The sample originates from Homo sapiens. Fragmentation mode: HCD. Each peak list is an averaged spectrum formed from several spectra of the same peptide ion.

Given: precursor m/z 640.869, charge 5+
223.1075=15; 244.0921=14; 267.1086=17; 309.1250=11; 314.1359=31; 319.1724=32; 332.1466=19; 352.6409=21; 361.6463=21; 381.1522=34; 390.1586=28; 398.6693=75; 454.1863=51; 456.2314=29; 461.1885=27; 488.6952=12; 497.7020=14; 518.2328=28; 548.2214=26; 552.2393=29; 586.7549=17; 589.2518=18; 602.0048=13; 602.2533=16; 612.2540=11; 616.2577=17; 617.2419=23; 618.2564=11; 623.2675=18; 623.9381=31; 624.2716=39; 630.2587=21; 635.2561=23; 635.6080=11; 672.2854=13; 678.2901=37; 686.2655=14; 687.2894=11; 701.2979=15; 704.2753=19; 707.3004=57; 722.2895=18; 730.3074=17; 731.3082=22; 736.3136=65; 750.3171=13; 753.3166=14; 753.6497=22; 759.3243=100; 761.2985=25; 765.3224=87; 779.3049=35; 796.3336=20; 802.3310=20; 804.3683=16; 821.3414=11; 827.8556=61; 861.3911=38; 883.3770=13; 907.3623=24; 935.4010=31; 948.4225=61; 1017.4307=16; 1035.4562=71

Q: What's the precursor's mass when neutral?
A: 3199.309 Da, from (m/z − 1.00728) × 5.

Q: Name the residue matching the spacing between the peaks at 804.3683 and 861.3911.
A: Delta = 57.0228; match: glycine (G) (residue mass 57.0215).

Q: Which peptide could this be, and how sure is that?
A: GHHESSSGQSSSYSQHGSGSGHSSGYGQHGSR
P(correct): 99%

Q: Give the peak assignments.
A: y16++ = 759.3243; y23+++ = 765.3224; y10 = 1035.4562; y22+++ = 736.3136; y17++ = 827.8556; y9 = 948.4225; y21+++ = 707.3004; b9++ = 454.1863; y19+++ 13C = 624.2716; y8 = 861.3911; y20+++ = 678.2901; b8 = 779.3049; b8-H2O++ = 381.1522; y3 = 319.1724; b3-H2O = 314.1359; y19++ = 935.4010; y19+++ = 623.9381; y17+++ = 552.2393; y4 = 456.2314; b8++ = 390.1586; y10++ = 518.2328; b4 = 461.1885; b5 = 548.2214; b8-H2O = 761.2985; b9 = 907.3623; b6-H2O = 617.2419; b6 = 635.2561; b7++ = 361.6463; b7-H2O++ = 352.6409; b3 = 332.1466; b7-H2O = 704.2753; b7 = 722.2895; internal-HE = 267.1086; y11++ = 586.7549; y7 = 804.3683; b10++ = 497.7020; y16-H2O++ = 750.3171; y18-NH3++ = 883.3770; b10-H2O++ = 488.6952; b6-H2O++ = 309.1250

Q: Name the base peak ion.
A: The m/z 759.3243 peak is y16++, meaning the last 16 residues (GSGSGHSSGYGQHGSR), charge 2+.

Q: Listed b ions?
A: b3, b4, b5, b6, b7, b8, b9 and b10.

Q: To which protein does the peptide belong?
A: Hornerin (HRNR, Q86YZ3), residues 1168 to 1199.